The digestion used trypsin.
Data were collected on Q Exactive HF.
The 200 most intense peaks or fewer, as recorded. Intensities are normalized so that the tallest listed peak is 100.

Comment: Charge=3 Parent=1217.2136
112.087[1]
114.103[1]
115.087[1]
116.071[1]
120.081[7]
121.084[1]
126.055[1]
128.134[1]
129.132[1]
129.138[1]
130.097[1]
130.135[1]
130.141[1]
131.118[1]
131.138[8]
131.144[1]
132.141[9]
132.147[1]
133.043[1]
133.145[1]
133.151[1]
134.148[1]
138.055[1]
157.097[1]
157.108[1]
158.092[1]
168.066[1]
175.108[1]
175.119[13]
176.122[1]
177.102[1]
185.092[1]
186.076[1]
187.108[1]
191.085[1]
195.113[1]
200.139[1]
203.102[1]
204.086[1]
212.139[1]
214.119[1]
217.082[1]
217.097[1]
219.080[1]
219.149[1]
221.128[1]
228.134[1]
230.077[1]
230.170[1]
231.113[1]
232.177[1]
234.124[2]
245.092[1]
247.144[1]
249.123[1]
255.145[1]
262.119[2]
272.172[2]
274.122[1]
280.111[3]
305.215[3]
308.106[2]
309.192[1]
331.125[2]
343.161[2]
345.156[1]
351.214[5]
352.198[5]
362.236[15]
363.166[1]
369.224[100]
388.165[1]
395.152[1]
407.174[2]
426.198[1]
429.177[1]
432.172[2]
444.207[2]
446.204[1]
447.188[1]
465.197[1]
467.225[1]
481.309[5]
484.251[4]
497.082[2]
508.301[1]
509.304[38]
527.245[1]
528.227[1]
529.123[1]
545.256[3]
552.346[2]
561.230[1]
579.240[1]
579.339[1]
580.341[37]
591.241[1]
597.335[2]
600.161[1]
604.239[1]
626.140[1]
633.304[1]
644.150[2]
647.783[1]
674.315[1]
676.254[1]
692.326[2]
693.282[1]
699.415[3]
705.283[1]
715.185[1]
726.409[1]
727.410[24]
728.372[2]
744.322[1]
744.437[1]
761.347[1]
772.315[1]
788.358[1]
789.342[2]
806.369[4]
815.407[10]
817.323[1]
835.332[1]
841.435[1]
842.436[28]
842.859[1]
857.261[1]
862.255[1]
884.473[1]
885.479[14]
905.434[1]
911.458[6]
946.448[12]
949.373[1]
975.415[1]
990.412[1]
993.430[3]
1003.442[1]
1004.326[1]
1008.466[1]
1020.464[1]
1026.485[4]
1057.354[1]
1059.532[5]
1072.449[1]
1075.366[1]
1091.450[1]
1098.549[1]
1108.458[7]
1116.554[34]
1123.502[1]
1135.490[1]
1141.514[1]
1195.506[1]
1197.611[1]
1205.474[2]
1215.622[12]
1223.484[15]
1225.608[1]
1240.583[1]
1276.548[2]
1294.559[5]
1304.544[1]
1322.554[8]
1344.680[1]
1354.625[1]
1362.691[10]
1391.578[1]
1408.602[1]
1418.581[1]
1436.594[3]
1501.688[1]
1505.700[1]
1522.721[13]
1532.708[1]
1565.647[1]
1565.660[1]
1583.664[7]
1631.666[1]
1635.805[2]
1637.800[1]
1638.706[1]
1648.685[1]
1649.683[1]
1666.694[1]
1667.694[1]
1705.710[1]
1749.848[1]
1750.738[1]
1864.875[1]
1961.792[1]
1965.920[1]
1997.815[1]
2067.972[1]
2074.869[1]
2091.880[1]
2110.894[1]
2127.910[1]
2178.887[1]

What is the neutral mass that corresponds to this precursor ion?
Multiplying (m/z − 1.00728) by 3 gives a neutral mass of 3648.619 Da.

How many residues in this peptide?
The peptide is 29 residues long.

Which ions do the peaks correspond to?
175.119 is y1 | 272.172 is y2 | 369.224 is y3 | 484.251 is y4 | 597.335 is y5 | 728.372 is y6 | 815.407 is y7 | 946.448 is y8 | 1059.532 is y9 | 1116.554 is y10 | 1362.691 is y12 | 1522.721 is y13 | 1635.805 is y14 | 1749.848 is y15 | 1864.875 is y16 | 1965.920 is y17 | 362.236 is b1 | 509.304 is b2 | 580.341 is b3 | 727.410 is b4 | 842.436 is b5 | 993.430 is b6 | 1108.458 is b7 | 1223.484 is b8 | 1322.554 is b9 | 1436.594 is b10 | 1583.664 is b11 | 2127.910 is b16 | 157.108 is y1-H2O | 158.092 is y1-NH3 | 255.145 is y2-NH3 | 351.214 is y3-H2O | 352.198 is y3-NH3 | 467.225 is y4-NH3 | 1098.549 is y10-H2O | 1197.611 is y11-H2O | 1344.680 is y12-H2O | 1505.700 is y13-NH3 | 975.415 is b6-H2O | 1205.474 is b8-H2O | 1304.544 is b9-H2O | 1418.581 is b10-H2O | 1565.647 is b11-H2O | 1666.694 is b12-H2O | 1997.815 is b15-NH3 | 2110.894 is b16-NH3 | 481.309 is a2 | 552.346 is a3 | 699.415 is a4 | 1294.559 is a9 | 1408.602 is a10 | 157.097 is internal VG | 175.108 is internal TT-CO | 185.092 is internal TT-H2O | 191.085 is internal MS-CO | 195.113 is internal PP | 200.139 is internal NL-CO | 203.102 is internal TT | 214.119 is internal VN | 217.082 is internal TD | 219.080 is internal MS | 219.149 is internal FV-CO | 221.128 is internal FT-CO | 228.134 is internal NL | 230.077 is internal DN | 231.113 is internal FT-H2O | 234.124 is internal NF-CO | 247.144 is internal FV | 249.123 is internal FT | 262.119 is internal NF | 274.122 is internal LC[Carbamidomethyl] | 280.111 is internal C[Carbamidomethyl]F-CO | 308.106 is internal C[Carbamidomethyl]F | 331.125 is internal TDN | 343.161 is internal DNL | 345.156 is internal NFT-H2O | 363.166 is internal NFT | 388.165 is internal NLC[Carbamidomethyl] | 407.174 is internal C[Carbamidomethyl]FV | 432.172 is internal TTDN | 444.207 is internal TDNL | 447.188 is internal SMID | 465.197 is internal FTTD | 497.082 is internal DC[Trioxidation]DD | 529.123 is internal FDC[Trioxidation]D | 112.087 is imm. R-NH3 | 120.081 is imm. F | 133.043 is imm. C(cam) | 305.215 is cleaved tag | 128.134 is tag reporter | 129.132 is tag reporter | 129.138 is tag reporter | 130.135 is tag reporter | 130.141 is tag reporter | 131.138 is tag reporter | 131.144 is tag reporter | 132.141 is tag reporter | 132.147 is tag reporter | 133.145 is tag reporter | 133.151 is tag reporter | 134.148 is tag reporter | 121.084 is imm. F 13C | 176.122 is y1 13C | 1667.694 is b12-H2O 13C

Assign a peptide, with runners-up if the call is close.
[TMTpro]-GFAFDC[Trioxidation]DDVNFTTDNLC[Carbamidomethyl]FVGLMSMIDPPR [high]